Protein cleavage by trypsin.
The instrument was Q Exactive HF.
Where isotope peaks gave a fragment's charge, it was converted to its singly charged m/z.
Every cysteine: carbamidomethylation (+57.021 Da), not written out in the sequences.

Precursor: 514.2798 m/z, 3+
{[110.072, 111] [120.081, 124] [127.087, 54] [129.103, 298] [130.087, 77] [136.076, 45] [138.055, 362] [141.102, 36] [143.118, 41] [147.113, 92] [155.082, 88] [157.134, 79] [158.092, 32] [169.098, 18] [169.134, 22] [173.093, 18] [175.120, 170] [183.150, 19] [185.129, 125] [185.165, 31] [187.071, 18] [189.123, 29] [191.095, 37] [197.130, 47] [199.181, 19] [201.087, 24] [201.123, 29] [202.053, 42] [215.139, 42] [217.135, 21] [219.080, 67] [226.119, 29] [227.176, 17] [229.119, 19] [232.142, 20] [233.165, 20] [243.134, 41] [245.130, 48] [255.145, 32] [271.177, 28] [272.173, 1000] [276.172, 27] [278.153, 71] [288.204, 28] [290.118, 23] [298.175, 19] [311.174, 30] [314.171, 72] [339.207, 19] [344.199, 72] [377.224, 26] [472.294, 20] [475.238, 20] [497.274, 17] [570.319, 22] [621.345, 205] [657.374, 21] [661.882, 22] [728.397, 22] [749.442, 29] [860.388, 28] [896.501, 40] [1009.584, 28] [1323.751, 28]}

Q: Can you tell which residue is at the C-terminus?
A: It is lysine (K).

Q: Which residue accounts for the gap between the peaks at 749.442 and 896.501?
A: Measured gap 147.059 versus residue mass 147.068: a match to phenylalanine (F).

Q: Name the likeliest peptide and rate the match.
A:
#1 AM[+15.9949]ALELFKPFVMK, probability 99%

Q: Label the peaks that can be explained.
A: 147.113 = y1+; 278.153 = y2+; 377.224 = y3+; 621.345 = y5+; 311.174 = y5++; 749.442 = y6+; 896.501 = y7+; 1009.584 = y8+; 661.882 = y11++; 219.080 = b2+; 290.118 = b3+; 129.103 = y1-H2O+; 130.087 = y1-NH3+; 155.082 = b2-CH4SO+; 226.119 = b3-CH4SO+; 728.397 = b7-CH4SO+; 120.081 = Imm-F

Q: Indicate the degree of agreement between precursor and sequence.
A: The computed m/z is 514.2804; the error is therefore -1.1 ppm.

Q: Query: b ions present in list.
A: b2 and b3.

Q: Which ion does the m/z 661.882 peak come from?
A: m/z 661.882 corresponds to y11++, i.e. the last 11 residues (ALELFKPFVMK), charge 2+.

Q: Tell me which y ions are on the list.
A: y1, y2, y3, y5, y6, y7, y8 and y11.